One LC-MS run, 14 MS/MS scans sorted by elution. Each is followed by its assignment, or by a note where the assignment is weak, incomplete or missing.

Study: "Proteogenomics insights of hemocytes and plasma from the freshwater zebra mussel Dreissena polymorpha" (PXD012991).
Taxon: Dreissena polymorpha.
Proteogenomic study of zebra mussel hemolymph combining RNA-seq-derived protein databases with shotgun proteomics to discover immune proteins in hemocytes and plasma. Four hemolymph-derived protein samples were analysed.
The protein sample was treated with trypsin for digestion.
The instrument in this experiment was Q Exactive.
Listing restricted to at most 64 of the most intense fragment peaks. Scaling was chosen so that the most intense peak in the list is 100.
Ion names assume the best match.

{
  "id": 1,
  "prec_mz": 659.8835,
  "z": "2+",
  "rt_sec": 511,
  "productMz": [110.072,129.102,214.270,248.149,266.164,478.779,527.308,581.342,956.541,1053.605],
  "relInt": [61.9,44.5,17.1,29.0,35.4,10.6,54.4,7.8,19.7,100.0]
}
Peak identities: 110.072 imm H; 248.149 b2-H2O; 266.164 b2; 478.779 y8++; 527.308 y9++; 956.541 y8; 1053.605 y9
Top candidate: HKPPKLEDKAR
Confidence in the match: low

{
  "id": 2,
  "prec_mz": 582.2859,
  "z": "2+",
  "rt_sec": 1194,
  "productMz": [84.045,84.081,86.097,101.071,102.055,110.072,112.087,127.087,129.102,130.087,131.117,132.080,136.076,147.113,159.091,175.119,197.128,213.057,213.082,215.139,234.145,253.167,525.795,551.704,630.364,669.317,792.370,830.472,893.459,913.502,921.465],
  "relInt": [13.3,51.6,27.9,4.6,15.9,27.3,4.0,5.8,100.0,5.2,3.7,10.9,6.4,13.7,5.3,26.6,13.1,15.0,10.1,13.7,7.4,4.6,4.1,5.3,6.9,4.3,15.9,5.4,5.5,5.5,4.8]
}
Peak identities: none made
Top candidate: unidentified

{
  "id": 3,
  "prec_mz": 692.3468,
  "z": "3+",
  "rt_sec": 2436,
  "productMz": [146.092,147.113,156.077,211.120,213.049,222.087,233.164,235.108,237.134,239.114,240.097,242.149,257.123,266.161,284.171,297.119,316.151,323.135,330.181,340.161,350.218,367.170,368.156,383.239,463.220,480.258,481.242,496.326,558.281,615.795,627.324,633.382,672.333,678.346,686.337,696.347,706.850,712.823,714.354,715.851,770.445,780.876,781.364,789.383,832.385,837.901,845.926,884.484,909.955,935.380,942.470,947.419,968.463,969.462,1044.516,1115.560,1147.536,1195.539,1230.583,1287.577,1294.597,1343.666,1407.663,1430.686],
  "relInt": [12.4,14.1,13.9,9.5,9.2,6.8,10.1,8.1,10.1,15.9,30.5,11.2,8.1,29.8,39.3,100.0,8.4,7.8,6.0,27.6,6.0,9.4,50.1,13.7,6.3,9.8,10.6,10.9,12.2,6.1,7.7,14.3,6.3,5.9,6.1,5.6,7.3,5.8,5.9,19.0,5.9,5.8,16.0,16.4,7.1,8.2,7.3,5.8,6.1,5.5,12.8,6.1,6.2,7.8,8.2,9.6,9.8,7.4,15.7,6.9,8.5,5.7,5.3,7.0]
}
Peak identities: 147.113 y1; 235.108 internal-FS; 237.134 internal-VH; 239.114 b2-H2O; 240.097 b2-NH3; 242.149 internal-GAL; 257.123 b2; 266.161 y2-H2O; 284.171 y2; 297.119 b3-NH3; 316.151 internal-SLD; 350.218 internal-HLV; 367.170 b4-H2O; 368.156 b4-NH3; 383.239 y3; 463.220 internal-FSLD; 480.258 b5-H2O; 481.242 b5-NH3; 496.326 y4; 558.281 y9++; 615.795 y10++; 627.324 b6-H2O; 633.382 y5; 672.333 y11++; 686.337 p-H2O+++; 706.850 y12-H2O++; 712.823 b13-H2O++; 714.354 b7-H2O; 715.851 y12++; 770.445 y6; 780.876 y13-NH3++; 789.383 y13++; 837.901 b15-H2O++; 845.926 y14++; 884.484 y7; 909.955 y16++; 942.470 b9-H2O; 1044.516 y8; 1115.560 y9; 1230.583 y10; 1287.577 b12-H2O; 1343.666 y11; 1430.686 y12
Top candidate: QQGALFSLDAC(cam)NHHLVHK
Confidence in the match: very high
Calculated mass: 2074.0167 Da
Protein match: Uncharacterized protein (DPMN_089093, A0A9D4KVR5)
Residues: 86-103
Organism: Dreissena polymorpha
Residues whose order the peaks leave open: G3-A4

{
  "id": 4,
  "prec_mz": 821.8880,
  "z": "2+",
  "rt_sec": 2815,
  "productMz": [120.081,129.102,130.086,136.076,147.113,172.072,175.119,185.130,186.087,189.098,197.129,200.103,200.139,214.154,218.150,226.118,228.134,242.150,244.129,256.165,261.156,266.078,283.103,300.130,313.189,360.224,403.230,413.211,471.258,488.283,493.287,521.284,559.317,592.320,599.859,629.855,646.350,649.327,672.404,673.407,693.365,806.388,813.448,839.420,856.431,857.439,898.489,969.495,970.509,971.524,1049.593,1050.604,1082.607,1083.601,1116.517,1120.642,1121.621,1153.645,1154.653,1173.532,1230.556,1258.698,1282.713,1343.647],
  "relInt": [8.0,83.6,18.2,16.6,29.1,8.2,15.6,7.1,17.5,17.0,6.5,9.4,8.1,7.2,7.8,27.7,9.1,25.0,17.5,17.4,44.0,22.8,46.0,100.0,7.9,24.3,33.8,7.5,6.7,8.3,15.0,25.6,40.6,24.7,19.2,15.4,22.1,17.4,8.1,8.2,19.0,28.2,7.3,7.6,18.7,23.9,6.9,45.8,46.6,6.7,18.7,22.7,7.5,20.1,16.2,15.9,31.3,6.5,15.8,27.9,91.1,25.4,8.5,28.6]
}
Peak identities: none made
Top candidate: unidentified
A peptide near this m/z would explain some peaks: AAIQHATYIIAQVNK, charge 2, m/z 820.96; its peaks: 147.113 y1; 256.165 b3; 261.156 y2; 360.224 y3; 488.283 y4; 521.284 b5; 559.317 y5; 592.320 b6; 672.404 y6; 693.365 b7; 856.431 b8; 1049.593 y9; 1120.642 y10

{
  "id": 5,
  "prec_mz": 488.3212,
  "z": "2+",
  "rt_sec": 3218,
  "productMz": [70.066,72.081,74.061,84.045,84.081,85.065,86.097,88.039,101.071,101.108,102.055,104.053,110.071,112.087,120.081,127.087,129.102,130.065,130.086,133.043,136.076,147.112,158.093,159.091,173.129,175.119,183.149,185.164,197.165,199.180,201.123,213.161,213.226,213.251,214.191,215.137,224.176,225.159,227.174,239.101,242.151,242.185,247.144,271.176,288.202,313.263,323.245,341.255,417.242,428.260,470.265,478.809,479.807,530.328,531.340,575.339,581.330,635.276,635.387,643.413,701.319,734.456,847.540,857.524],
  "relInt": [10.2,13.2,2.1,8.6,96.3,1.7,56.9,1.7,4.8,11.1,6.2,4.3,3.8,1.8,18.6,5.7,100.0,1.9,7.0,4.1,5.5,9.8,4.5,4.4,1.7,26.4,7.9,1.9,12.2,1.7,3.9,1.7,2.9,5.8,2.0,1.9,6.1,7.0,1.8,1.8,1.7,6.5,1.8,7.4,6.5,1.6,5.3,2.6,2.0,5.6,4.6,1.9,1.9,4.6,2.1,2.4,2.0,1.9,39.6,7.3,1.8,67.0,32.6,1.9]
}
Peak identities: 72.081 imm V; 84.081 imm K-NH3; 86.097 imm L/I; 101.108 a1; 112.087 imm R-NH3; 120.081 imm F; 158.093 y1-NH3; 173.129 internal-SI-CO; 175.119 y1; 185.164 internal-LV-CO; 199.180 internal-II-CO; 201.123 internal-SI; 213.161 internal-LV; 214.191 a2; 224.176 b2-H2O; 225.159 b2-NH3; 227.174 internal-II; 242.185 b2; 247.144 internal-VF; 271.176 y2-NH3; 288.202 y2; 313.263 a3; 323.245 b3-H2O; 341.255 b3; 479.807 p-NH3++; 635.387 y5; 734.456 y6; 847.540 y7
Top candidate: KLVFSIIR
Confidence in the match: high
Calculated mass: 974.6277 Da
Protein match: SGTA homodimerisation domain-containing protein (DPMN_081210, A0A9D3Y5L1)
Residues: 6-13
Organism: Dreissena polymorpha
Residues whose order the peaks leave open: F4-I6

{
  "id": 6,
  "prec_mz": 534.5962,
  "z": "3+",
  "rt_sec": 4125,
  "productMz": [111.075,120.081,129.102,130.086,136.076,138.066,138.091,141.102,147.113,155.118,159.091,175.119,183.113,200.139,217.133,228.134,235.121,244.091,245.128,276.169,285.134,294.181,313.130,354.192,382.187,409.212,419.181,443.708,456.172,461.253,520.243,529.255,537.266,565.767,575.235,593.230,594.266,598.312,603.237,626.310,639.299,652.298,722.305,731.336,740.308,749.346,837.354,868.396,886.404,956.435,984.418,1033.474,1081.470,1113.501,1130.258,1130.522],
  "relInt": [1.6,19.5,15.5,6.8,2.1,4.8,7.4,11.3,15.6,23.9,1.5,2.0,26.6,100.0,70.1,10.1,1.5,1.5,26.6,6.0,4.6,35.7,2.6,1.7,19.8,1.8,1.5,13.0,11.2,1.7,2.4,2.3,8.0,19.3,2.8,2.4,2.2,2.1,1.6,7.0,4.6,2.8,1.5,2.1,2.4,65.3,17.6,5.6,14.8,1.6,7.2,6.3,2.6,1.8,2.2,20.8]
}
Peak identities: 120.081 imm F; 129.102 y1-H2O; 130.086 y1-NH3; 147.113 y1; 200.139 a2; 217.133 internal-PF-CO; 228.134 b2; 235.121 internal-HP; 244.091 internal-DQ; 245.128 internal-PF; 276.169 y2-H2O; 285.134 internal-FH; 294.181 y2; 382.187 internal-PFH; 409.212 y3; 443.708 y7++; 456.172 internal-PDQD; 520.243 y4-NH3; 529.255 internal-FPFH; 537.266 y4; 565.767 y9++; 594.266 internal-PFHPD; 603.237 internal-PDQDF; 626.310 internal-PFPFH; 639.299 y10++; 652.298 y5; 731.336 y6-H2O; 749.346 y6; 868.396 y7-H2O; 886.404 y7; 1033.474 y8; 1113.501 y9-NH3; 1130.522 y9
Top candidate: NLPFPFHPDQDFK
Confidence in the match: very high
Calculated mass: 1600.7674 Da
Protein match: Galectin (DPMN_087445, A0A9D4KU84)
Residues: 86-98
Organism: Dreissena polymorpha
Residues whose order the peaks leave open: N1-L2

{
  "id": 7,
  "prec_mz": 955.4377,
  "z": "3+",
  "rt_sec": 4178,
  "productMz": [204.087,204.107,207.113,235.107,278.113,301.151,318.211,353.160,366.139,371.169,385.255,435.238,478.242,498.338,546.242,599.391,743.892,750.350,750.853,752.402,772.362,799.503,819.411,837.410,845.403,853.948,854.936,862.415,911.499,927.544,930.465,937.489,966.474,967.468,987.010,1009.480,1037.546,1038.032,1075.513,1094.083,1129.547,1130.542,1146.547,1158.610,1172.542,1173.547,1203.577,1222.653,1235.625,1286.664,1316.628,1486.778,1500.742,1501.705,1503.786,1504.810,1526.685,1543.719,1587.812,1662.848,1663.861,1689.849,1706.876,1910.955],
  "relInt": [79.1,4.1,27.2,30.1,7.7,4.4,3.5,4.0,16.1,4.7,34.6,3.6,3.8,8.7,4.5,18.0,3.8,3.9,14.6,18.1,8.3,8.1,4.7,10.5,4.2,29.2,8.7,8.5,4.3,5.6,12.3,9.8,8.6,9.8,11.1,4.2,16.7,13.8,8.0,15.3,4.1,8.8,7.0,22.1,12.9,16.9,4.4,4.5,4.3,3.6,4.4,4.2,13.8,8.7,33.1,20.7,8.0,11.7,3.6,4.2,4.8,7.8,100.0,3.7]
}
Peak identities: none made
Top candidate: none found

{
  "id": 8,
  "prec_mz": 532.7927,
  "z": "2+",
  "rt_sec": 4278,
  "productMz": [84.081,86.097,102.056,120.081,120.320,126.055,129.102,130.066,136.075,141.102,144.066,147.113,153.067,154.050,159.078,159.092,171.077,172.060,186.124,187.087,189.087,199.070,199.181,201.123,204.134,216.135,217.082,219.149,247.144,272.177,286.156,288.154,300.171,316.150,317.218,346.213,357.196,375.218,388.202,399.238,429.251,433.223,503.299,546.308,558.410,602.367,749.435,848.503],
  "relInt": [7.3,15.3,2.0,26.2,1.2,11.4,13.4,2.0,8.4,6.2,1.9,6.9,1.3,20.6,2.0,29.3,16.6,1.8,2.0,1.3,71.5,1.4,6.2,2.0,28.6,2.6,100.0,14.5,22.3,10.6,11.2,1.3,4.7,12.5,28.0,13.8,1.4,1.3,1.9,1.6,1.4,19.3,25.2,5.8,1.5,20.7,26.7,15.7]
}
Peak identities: 84.081 imm K-NH3; 86.097 imm L/I; 102.056 imm E; 120.081 imm F; 129.102 y1-H2O; 147.113 y1; 159.092 imm W; 186.124 y2-H2O; 189.087 a2; 199.070 b2-H2O; 204.134 y2; 217.082 b2; 219.149 internal-VF-CO; 247.144 internal-VF; 272.177 internal-WI-CO; 286.156 internal-VW; 288.154 a3; 300.171 internal-WI; 316.150 b3; 317.218 y3; 346.213 internal-VFV; 375.218 y6++; 399.238 internal-VWI; 433.223 internal-FVW; 503.299 y4; 546.308 internal-FVWI; 602.367 y5; 749.435 y6; 848.503 y7
Top candidate: SEVFVWIGK
Confidence in the match: moderate
Not ruled out: TDVFVWIGK [very low]
More than one sequence is compatible with the scan.

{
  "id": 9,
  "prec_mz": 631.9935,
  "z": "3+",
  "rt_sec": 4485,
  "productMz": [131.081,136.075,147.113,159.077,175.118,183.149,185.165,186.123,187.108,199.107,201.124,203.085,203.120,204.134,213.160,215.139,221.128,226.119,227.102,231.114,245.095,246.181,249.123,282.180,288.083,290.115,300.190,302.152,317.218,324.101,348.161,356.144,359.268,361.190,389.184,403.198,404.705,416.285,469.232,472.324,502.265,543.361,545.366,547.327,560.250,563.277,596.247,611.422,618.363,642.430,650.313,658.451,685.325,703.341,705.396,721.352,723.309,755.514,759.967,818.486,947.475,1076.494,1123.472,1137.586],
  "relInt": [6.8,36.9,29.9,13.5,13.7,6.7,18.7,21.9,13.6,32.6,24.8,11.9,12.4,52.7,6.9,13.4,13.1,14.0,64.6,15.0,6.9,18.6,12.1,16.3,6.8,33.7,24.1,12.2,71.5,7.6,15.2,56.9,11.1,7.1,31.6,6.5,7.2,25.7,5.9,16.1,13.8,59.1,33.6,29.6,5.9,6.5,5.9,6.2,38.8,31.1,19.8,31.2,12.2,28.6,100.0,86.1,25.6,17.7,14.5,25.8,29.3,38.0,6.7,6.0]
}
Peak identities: 131.081 a2; 147.113 y1; 159.077 b2; 185.165 internal-VL-CO; 186.123 y2-H2O; 187.108 y2-NH3; 199.107 internal-PE-CO; 201.124 internal-IS; 203.085 internal-AM; 203.120 internal-MV-CO; 204.134 y2; 213.160 internal-VL; 221.128 internal-TF-CO; 227.102 internal-PE; 231.114 internal-MV; 249.123 internal-TF; 290.115 internal-SAM; 300.190 y3-NH3; 302.152 internal-AMV; 317.218 y3; 356.144 internal-PEE; 389.184 internal-SAMV; 403.198 internal-ISAM; 416.285 y4; 469.232 internal-PEEI; 547.327 y5; 618.363 y6; 650.313 b6; 703.341 b7-H2O; 705.396 y7; 721.352 b7; 818.486 y8; 1076.494 b10
Top candidate: GTDKTFAPEEISAMVLGK
Confidence in the match: very high
Calculated mass: 1892.9554 Da
Protein match: Uncharacterized protein (DPMN_156142, A0A9D4FP92)
Residues: 195-212
Organism: Dreissena polymorpha
Residues whose order the peaks leave open: G1-T2, D3-F6, P8-E10
Probably mixed in: VGDKC(cam)YIDDGLISVIVK, charge 3, m/z 632.01; its peaks: 246.181 y2; 359.268 y3; 545.366 y5; 560.250 b5; 658.451 y6; 723.309 b6; 1123.472 b10

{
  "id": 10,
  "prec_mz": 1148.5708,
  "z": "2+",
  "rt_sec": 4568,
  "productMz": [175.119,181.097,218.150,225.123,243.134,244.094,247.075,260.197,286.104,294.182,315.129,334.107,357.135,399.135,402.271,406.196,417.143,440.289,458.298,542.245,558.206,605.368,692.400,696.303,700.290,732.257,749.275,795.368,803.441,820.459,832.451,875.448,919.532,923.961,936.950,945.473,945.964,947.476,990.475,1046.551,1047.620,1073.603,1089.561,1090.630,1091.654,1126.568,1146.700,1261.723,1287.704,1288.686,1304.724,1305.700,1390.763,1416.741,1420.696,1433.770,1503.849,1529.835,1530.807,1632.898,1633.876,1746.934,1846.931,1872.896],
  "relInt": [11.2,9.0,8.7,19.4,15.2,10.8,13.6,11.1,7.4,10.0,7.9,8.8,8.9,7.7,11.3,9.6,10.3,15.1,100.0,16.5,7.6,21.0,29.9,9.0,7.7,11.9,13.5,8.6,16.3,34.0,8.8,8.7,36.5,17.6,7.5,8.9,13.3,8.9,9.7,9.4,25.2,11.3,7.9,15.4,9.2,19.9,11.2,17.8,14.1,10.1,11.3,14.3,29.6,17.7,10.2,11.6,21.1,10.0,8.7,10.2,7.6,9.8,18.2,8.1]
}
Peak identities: none made
Top candidate: unidentified

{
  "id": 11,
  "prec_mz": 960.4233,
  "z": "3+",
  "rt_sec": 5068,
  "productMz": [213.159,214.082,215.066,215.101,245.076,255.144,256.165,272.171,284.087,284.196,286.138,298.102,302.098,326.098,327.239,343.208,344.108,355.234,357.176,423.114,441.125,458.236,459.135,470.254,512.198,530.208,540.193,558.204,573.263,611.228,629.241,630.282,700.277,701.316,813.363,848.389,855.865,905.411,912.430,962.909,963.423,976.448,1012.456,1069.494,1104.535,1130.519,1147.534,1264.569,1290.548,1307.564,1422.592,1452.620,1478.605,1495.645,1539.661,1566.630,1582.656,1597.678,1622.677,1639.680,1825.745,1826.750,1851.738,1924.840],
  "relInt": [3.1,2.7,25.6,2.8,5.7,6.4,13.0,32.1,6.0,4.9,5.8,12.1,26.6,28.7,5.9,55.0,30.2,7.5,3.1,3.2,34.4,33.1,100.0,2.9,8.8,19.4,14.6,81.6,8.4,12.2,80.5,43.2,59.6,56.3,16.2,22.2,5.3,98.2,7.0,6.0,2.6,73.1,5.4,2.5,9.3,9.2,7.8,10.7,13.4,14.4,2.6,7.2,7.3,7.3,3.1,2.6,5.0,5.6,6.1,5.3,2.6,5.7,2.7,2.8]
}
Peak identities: none made
Top candidate: unknown

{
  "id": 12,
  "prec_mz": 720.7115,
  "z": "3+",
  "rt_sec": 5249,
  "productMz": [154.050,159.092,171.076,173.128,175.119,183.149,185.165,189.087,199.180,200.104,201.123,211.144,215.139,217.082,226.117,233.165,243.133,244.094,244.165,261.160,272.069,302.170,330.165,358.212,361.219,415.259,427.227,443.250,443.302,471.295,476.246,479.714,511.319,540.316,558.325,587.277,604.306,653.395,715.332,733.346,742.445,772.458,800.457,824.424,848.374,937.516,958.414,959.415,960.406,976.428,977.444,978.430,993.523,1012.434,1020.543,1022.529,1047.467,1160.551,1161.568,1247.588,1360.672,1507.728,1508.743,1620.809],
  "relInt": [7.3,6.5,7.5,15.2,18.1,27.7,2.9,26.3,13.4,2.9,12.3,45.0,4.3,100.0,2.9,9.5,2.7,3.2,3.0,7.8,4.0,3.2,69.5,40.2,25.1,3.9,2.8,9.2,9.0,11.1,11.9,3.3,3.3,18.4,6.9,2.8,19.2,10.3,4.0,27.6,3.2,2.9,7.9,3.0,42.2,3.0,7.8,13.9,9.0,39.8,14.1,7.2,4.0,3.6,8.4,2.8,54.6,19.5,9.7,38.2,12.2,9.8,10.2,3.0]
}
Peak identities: 173.128 internal-IS-CO; 175.119 y1; 183.149 internal-IP-CO; 189.087 a2; 200.104 internal-AQ; 201.123 internal-IS; 211.144 internal-IP; 215.139 internal-EL-CO; 217.082 b2; 233.165 internal-LF-CO; 243.133 internal-EL; 244.094 internal-QD; 261.160 internal-LF; 302.170 a3; 330.165 b3; 358.212 internal-PLF; 361.219 y3; 443.250 b4; 471.295 internal-IPLF; 476.246 y4; 479.714 y8-H2O++; 558.325 internal-PLFIS; 587.277 y5-NH3; 604.306 y5; 653.395 b6; 715.332 y6-H2O; 733.346 y6; 772.458 a7; 800.457 b7; 848.374 y7; 958.414 y8-H2O; 959.415 y8-NH3; 976.428 y8; 1047.467 y9; 1160.551 y10; 1247.588 y11; 1360.672 y12; 1507.728 y13; 1508.743 y13 M+1; 1620.809 y14
Top candidate: SELIPLFISLAQDEQDSVR
Confidence in the match: very high
Calculated mass: 2159.1110 Da
Protein match: Phosphatase PP2A regulatory subunit A/Splicing factor 3B subunit 1-like HEAT repeat domain-containing protein (DPMN_058194, A0A9D4C1Q3)
Residues: 245-263
Organism: Dreissena polymorpha
Residues whose order the peaks leave open: S1-E2, S17-V18

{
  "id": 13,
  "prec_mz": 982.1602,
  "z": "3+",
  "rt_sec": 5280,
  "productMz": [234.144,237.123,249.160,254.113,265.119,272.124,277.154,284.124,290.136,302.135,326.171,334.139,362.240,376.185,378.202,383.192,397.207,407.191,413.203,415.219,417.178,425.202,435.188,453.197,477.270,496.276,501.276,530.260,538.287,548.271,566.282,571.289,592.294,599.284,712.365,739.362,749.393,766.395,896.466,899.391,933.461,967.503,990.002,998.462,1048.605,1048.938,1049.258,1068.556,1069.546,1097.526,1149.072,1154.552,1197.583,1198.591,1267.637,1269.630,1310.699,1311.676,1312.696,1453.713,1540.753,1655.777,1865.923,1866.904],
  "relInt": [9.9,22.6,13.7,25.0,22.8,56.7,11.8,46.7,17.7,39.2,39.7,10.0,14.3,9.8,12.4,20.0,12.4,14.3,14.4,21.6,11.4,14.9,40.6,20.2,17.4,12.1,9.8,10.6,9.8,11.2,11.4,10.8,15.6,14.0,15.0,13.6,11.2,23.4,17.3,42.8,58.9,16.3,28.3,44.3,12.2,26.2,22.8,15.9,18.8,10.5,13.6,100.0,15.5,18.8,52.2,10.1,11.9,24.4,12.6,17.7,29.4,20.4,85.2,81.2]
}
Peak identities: none made
Top candidate: unidentified

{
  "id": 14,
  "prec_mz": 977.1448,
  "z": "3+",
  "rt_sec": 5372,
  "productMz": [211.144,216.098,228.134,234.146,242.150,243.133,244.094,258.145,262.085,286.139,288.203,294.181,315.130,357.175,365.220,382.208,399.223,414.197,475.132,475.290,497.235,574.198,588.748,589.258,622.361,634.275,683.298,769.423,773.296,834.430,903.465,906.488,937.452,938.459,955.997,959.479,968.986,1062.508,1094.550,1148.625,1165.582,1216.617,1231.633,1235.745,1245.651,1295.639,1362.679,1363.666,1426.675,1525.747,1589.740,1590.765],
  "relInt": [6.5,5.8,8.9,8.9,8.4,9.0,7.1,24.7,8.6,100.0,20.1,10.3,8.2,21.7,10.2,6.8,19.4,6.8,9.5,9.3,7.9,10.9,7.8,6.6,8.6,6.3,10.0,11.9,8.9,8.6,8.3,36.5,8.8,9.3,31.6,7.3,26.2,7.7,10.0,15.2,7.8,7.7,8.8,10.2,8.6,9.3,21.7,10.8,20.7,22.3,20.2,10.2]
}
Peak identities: 216.098 internal-NT; 242.150 internal-LQ; 243.133 internal-EI; 244.094 internal-QD; 258.145 a3; 286.139 b3; 294.181 y2; 315.130 internal-QDA; 357.175 internal-LQD; 365.220 y3; 399.223 b4; 414.197 internal-IDAN; 622.361 y6; 769.423 y7; 906.488 y8; 959.479 y16++; 1148.625 y10; 1295.639 y11; 1362.679 y12-CH4SO; 1426.675 y12; 1525.747 y13-CH4SO; 1589.740 y13
Top candidate: DGLLQDAIDANTLYMM(ox)EIHFGSLAFK
Confidence in the match: high
Calculated mass: 2928.4038 Da
Protein match: Fascin (DPMN_023724, A0A9D4LMM8)
Residues: 199-224
Organism: Dreissena polymorpha
Residues whose order the peaks leave open: D1-L3, Q5-A10, N11-L13, E17-I18, G21-L23, F25-K26